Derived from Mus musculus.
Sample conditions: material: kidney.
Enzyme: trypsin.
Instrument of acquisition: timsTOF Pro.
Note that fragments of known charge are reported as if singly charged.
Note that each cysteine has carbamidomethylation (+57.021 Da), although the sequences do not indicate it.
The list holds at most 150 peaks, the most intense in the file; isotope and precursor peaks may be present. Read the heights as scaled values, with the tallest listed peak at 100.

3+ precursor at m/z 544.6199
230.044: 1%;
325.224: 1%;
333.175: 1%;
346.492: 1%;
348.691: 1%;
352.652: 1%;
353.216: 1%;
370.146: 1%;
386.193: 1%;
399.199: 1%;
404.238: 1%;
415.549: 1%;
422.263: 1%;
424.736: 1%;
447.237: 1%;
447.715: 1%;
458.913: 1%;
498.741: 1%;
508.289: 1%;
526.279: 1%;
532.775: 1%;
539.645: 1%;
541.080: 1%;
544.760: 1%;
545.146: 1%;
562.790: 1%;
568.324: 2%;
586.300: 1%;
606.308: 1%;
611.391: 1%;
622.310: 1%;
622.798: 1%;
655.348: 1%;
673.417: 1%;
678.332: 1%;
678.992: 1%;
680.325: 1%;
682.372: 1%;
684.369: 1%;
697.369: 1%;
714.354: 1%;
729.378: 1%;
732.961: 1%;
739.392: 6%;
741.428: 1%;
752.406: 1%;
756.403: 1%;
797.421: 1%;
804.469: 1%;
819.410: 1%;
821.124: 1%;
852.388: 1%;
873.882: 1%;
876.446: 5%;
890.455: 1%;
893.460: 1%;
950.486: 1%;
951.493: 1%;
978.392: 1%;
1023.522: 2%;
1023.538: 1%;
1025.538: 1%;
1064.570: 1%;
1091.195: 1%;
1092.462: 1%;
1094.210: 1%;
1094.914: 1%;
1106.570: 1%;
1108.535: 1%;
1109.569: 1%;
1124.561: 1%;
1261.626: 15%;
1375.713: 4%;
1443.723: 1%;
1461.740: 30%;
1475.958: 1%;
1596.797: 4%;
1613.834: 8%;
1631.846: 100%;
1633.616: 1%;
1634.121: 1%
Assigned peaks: 333.175 = y5-NH3++, 353.216 = b4-H2O, 404.238 = y3-NH3, 447.237 = b8++, 508.289 = b5, 532.775 = b10++, 562.790 = y9++, 568.324 = y4, 606.308 = b11++, 622.310 = y10-H2O++, 622.798 = y10-NH3++, 682.372 = y5, 729.378 = b13++, 739.392 = y6, 756.403 = b7, 876.446 = y7, 893.460 = b8, 950.486 = b9, 1023.522 = y8, 1106.570 = y9-H2O, 1124.561 = y9, 1261.626 = y10, 1443.723 = y12-H2O, 1461.740 = y12, 1631.846 = precursor
Possible identities:
1) GLSIHTFHGNFFVR (near certain)
Chemical formula: C77H110N22O18; Share of listed intensity explained: 81%; From protein: Protein transport protein Sec24A (Sec24a, Q3U2P1); Residues: 753-766; Taxon: Mus musculus; Measured neutral mass: 1630.838 Da